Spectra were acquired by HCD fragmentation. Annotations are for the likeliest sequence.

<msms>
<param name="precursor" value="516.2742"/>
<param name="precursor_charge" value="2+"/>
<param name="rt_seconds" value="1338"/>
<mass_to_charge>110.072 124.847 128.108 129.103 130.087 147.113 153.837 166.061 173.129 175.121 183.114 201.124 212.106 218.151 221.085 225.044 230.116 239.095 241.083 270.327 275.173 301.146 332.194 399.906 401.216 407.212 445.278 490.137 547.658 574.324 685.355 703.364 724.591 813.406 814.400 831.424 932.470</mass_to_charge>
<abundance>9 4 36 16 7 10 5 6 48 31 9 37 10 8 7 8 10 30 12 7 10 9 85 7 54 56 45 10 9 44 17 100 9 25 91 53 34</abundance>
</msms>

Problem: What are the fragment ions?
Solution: 147.113 y1; 218.151 y2; 275.173 y3; 332.194 y4; 445.278 y5; 574.324 y6; 703.364 y7; 831.424 y8; 932.470 y9; 201.124 b2; 814.400 b8; 129.103 y1-H2O; 130.087 y1-NH3; 685.355 y7-H2O; 813.406 y8-H2O; 407.212 y8-H2O 2+; 183.114 b2-H2O; 173.129 a2; 212.106 int(TQ-H2O); 230.116 int(TQ)

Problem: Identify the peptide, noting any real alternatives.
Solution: VTQEELGGAK, probability 99%